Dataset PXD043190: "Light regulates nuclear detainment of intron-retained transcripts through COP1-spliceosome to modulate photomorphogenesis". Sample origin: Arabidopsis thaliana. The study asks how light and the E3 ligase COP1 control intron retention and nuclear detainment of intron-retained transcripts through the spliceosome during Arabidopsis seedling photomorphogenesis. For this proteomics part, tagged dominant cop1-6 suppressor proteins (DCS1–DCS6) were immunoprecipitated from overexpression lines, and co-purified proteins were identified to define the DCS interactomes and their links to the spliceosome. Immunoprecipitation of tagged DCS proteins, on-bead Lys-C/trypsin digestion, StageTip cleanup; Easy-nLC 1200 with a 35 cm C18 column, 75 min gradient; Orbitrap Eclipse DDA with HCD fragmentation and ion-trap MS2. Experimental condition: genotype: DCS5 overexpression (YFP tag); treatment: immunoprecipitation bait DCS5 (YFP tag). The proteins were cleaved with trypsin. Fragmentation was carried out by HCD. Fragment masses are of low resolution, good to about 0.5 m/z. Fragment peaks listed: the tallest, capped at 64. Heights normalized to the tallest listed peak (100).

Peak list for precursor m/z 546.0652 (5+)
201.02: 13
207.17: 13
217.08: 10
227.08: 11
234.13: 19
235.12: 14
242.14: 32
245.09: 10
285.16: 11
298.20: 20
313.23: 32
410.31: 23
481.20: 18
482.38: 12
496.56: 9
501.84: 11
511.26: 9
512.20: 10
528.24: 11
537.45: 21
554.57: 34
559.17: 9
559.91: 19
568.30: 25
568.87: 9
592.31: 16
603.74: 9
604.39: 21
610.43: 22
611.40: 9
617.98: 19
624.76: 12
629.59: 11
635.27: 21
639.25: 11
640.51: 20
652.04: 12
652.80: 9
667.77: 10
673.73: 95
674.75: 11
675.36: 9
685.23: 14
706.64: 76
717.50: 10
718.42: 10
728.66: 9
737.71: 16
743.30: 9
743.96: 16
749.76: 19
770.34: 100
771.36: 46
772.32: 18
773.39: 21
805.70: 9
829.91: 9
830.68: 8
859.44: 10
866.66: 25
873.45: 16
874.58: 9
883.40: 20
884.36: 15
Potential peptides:
  AGLAPAEVDEDGKEINPHIPEYM[Oxidation]SK (confidence 0.98)
Elemental formula: C118H184N30O42S
Mass error: -0.3 ppm
Share of listed intensity explained: 44%
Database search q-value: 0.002
Order taken from the database: A1-L3, D9-D11, G12-H18, P20-M23, S24-K25
Ions assigned:
ion	m/z
y2	234.13
y6	770.34
y7	883.40
y14++	829.91
y17+++	673.73
y18+++	706.64
b3	242.14
b4	313.23
b5	410.31
b6	481.20
y2-NH3	217.08
b12-H2O++	554.57
a4	285.16
b16++ or y21+++	805.70
y6 isotope	771.36